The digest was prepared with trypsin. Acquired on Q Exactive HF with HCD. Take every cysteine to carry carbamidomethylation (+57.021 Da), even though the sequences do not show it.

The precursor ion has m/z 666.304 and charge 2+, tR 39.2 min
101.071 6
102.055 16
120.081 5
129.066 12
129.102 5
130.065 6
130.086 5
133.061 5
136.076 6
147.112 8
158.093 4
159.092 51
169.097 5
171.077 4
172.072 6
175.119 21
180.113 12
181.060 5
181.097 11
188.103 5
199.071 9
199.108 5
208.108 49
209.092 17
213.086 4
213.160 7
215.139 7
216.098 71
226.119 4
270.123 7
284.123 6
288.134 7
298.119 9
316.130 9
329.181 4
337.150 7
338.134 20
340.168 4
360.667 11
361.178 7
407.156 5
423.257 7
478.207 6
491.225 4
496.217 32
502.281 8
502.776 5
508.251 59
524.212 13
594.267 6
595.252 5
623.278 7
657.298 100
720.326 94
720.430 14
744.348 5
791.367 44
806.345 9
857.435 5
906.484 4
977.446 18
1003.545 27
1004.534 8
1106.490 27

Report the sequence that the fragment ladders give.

Precursor m/z = 666.304, charge = 2+, neutral mass = 1330.593 Da.

For the y series, read from the C-terminus and start from water plus a proton (19.018):
y1 175.119: +156.101 = R
y3 361.178: +186.059 = a gap consistent with A + D, or E + G
y4 508.251: +147.073 = F
y5 623.278: +115.027 = D
y6 720.326: +97.048 = P
y7 791.367: +71.041 = A
y8 977.446: +186.079 = W
y9 1106.490: +129.044 = E
Step from the last y ion to MH+: 225.11 = a gap consistent with P + Q

Sequence with mass gaps: <225.11>EWAPDF<186.059>R.

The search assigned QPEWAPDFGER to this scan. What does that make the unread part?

225.11: QP, 225.111 by calculation
186.059: GE, 186.064 by calculation
Total: 1330.594 Da calculated, 1330.593 Da from the precursor.

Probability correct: 99%
What each peak is: 101.071 is a1, 102.055 is imm E, 120.081 is imm F, 158.093 is y1-NH3, 159.092 is imm W, 169.097 is internal-AP, 175.119 is y1, 208.108 is b2-H2O, 209.092 is b2-NH3, 213.086 is internal-PD, 226.119 is b2, 284.123 is internal-APD, 288.134 is internal-EW-CO, 298.119 is internal-EW-H2O, 316.130 is internal-EW, 337.150 is b3-H2O, 338.134 is b3-NH3, 360.667 is y6^2, 361.178 is y3, 491.225 is y4-NH3, 508.251 is y4, 524.212 is b4-NH3, 594.267 is b5-H2O, 595.252 is b5-NH3, 623.278 is y5, 657.298 is p-H2O^2, 720.326 is y6, 791.367 is y7, 806.345 is b7-H2O, 977.446 is y8, 1106.490 is y9